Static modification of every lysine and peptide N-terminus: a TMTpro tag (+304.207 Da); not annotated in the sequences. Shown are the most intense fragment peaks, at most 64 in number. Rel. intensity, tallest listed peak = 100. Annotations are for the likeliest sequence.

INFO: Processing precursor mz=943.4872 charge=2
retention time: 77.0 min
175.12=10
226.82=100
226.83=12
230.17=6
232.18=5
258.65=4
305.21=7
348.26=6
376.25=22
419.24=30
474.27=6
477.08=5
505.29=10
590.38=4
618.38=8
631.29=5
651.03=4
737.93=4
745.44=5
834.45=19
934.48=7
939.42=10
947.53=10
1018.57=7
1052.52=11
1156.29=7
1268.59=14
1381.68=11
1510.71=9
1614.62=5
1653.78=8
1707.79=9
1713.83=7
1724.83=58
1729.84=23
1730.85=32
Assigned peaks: 175.12 [y1]; 419.24 [y3]; 1052.52 [y9]; 1268.59 [y11]; 1381.68 [y12]; 1510.71 [y13]; 376.25 [b1]; 505.29 [b2]; 618.38 [b3]; 834.45 [b5]; 947.53 [b6]; 1018.57 [b7]; 631.29 [y5-NH3]; 348.26 [a1]; 590.38 [a3]; 934.48 [parent-H2O^2+]; 305.21 [intact tag]
Candidates, best first:
1) AELSELAGYNDMIR, probability 99%
PTMs: only the fixed ones
Error: +1.2 ppm
Explained intensity: 38%
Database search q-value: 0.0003
Organism: Bdellovibrio bacteriovorus
Observed mass: 1884.960 Da
Order taken from the database: S4-E5, G8-D11, M12-I13

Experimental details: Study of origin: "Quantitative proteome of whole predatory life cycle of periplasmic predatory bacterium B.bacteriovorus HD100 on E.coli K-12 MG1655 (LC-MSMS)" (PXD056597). Organism: Bdellovibrio bacteriovorus HD100. Experimental condition: strain: HD100 and K-12 MG1655; material: cell pellet; genotype: wild type; medium: Ca/HEPES buffer. The protein sample was treated with trypsin for digestion. Note that the instrument was Orbitrap Fusion Lumos.